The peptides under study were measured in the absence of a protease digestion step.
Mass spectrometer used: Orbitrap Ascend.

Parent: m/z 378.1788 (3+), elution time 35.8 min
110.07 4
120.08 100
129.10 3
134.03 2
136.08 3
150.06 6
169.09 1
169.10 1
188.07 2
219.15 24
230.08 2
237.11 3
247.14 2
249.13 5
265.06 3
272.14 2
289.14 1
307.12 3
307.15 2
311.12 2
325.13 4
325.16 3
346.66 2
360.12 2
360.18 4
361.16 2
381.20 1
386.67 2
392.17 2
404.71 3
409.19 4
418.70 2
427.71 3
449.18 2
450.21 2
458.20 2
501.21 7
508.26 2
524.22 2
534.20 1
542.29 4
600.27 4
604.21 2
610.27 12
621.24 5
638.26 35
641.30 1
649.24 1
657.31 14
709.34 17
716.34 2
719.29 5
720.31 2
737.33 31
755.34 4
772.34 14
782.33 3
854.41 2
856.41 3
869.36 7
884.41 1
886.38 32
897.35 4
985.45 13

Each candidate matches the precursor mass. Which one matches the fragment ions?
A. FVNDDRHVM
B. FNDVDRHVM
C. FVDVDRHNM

A = FVNDDRHVM. A count of matched b and y ions gives 10 for A, 6 for B and 4 for C.

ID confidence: very strong, 99%
Fragment assignments:
immonium F: 120.08
y7+: 886.38
a2+: 219.15
y6+: 772.34
y5+: 657.31
y8+: 985.45
internal-NDDR: 501.21
y7-NH3+: 869.36
y1+: 150.06
y2+: 249.13
internal-DRH: 409.19
immonium H: 110.07
y4+: 542.29
a7+: 856.41
internal-DR: 272.14
internal-DDRH: 524.22
internal-DRHV: 508.26
y6++: 386.67
b2+: 247.14
internal-ND: 230.08
b7+: 884.41